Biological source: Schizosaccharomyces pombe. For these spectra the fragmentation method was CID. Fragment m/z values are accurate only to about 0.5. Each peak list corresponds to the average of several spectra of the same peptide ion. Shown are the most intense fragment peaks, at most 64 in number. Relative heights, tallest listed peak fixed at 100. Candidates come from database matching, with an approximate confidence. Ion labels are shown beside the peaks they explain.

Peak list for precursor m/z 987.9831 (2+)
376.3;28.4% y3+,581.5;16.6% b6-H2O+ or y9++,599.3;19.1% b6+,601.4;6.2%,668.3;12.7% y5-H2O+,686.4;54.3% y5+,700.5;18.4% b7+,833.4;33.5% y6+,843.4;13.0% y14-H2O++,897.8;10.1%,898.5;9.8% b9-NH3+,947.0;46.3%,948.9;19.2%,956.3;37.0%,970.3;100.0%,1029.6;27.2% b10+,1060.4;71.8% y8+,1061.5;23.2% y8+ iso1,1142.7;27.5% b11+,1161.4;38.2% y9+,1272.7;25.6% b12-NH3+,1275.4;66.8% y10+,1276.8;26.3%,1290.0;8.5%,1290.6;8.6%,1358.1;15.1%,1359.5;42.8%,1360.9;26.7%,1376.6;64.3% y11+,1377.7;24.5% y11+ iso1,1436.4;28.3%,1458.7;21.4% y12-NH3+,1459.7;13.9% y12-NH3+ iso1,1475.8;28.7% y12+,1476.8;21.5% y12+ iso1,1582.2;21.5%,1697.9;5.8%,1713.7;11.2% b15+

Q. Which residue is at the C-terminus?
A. R = arginine.

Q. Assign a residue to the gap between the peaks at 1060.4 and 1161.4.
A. The gap equals 101.0 and corresponds to threonine (T), which has a residue mass of 101.0.

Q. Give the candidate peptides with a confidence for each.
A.
1) TGLEVVTNTNLM[Oxidation]YFNSR, 99%

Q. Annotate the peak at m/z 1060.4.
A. The ion observed at m/z 1060.4 is y8+. It represents the last 8 residues (NLMYFNSR), charge 1+.

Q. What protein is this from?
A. SAGA complex/NuA4 acetyltransferase complex subunit Tra1 (tra1, Q9HFE8), residues 2893 to 2909.

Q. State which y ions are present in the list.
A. y3, y5, y6, y8, y9, y10, y11 and y12.

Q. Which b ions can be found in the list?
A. b6, b7, b10, b11 and b15.